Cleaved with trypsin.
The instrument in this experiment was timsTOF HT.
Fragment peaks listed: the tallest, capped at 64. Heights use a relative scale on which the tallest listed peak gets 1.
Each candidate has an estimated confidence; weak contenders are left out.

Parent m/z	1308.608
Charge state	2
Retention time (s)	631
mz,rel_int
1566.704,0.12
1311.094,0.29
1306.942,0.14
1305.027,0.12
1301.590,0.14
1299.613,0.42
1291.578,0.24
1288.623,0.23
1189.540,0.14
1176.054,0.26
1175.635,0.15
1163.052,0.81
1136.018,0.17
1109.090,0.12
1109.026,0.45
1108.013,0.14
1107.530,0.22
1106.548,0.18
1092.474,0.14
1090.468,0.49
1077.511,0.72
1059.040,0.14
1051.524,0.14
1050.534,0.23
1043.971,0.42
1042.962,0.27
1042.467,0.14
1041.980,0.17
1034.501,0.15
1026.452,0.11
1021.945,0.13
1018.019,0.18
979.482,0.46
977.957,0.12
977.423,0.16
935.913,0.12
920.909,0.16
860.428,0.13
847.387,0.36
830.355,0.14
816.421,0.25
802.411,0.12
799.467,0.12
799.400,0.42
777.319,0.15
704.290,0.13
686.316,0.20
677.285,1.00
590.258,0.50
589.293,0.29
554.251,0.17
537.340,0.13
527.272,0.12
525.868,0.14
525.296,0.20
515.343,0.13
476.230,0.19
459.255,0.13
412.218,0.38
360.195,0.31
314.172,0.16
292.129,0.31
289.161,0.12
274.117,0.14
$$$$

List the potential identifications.
QYPSLNLYAYDVVNEAVSDDANR - 99%

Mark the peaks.
274.117: b2-H2O | 289.161: y2 | 292.129: b2 | 314.172: int. DVV | 360.195: y3 | 412.218: int. PSLN | 589.293: b5 | 590.258: y5 | 677.285: y6 | 686.316: b6-NH3 | 799.400: b7-NH3 | 816.421: b7 | 830.355: y8-NH3 | 847.387: y8 | 979.482: b8 | 1050.534: b9 | 1090.468: y10 | 1163.052: y21++ | 1189.540: y11 | 1288.623: y12 | 1299.613: precursor-H2O++ | 1566.704: y14

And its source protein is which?
Beta-xylanase (Cthe_0912, A3DDW7), residues 323 to 345.

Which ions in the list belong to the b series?
b2, b5, b7, b8 and b9.